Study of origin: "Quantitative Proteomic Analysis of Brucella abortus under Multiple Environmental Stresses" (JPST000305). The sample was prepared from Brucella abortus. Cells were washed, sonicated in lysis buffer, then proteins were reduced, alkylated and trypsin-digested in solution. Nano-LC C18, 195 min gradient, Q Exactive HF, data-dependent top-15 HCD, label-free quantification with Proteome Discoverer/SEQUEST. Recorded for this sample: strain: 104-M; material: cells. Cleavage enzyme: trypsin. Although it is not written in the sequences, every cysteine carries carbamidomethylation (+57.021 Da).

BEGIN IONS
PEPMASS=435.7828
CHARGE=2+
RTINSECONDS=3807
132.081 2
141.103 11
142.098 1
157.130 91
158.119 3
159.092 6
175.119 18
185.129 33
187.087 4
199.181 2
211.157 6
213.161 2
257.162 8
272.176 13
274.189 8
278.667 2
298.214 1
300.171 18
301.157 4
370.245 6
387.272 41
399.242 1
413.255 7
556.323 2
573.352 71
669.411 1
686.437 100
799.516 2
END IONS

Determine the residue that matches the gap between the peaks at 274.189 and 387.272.
That is a gap of 113.083, so it matches leucine or isoleucine (L/I) (residue mass 113.084).

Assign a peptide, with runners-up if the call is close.
AILWLVR (secure, 99%)

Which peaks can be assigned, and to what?
159.092: immonium W; 175.119: y1; 185.129: b2; 213.161: internal LV; 257.162: y2-NH3; 272.176: internal LW-CO; 274.189: y2; 278.667: y4-NH3²⁺; 298.214: b3; 300.171: internal LW; 370.245: y3-NH3; 387.272: y3; 399.242: internal WLV; 413.255: internal ILW; 556.323: y4-NH3; 573.352: y4; 669.411: y5-NH3; 686.437: y5; 799.516: y6

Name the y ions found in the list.
y1, y2, y3, y4, y5 and y6.

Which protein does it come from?
Cytoplasmic protein (BruAb1_1722, Q57BE3), residues 107 to 113.

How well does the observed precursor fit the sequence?
Taking 435.7816 as the calculated m/z, the error equals +2.7 ppm.

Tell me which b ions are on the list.
b2 and b3.